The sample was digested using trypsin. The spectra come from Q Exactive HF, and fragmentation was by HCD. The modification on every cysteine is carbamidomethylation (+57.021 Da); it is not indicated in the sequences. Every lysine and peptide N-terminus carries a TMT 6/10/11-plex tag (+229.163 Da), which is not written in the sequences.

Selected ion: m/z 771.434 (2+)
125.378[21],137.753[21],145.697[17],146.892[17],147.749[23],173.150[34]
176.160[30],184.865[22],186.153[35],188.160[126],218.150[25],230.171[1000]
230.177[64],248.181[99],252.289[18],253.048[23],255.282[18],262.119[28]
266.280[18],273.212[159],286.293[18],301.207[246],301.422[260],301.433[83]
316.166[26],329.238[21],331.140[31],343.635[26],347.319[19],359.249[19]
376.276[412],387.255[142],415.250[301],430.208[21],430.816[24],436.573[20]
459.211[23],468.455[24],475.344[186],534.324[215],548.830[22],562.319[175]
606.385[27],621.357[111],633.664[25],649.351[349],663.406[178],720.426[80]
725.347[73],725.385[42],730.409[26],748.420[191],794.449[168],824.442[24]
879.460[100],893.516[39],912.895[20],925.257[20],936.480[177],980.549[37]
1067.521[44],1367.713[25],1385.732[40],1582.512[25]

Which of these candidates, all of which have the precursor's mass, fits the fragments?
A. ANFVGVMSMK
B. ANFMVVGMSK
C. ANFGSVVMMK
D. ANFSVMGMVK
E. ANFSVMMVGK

Candidate D.

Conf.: secure
Ions assigned: tag ion (230.171), internal NF (262.119), a1+ (273.212), b1+ (301.207), y1-NH3+ (359.249), y1+ (376.276), a2+ (387.255), b2+ (415.250), y2+ (475.344), a3+ (534.324), b3+ (562.319), y3+ (606.385), a4+ (621.357), b4+ (649.351), y4+ (663.406), a5+ (720.426), b5-H2O+ (730.409), b5+ (748.420), y5+ (794.449), b6+ (879.460), y6+ (893.516), b7+ (936.480), y7+ (980.549), b8+ (1067.521)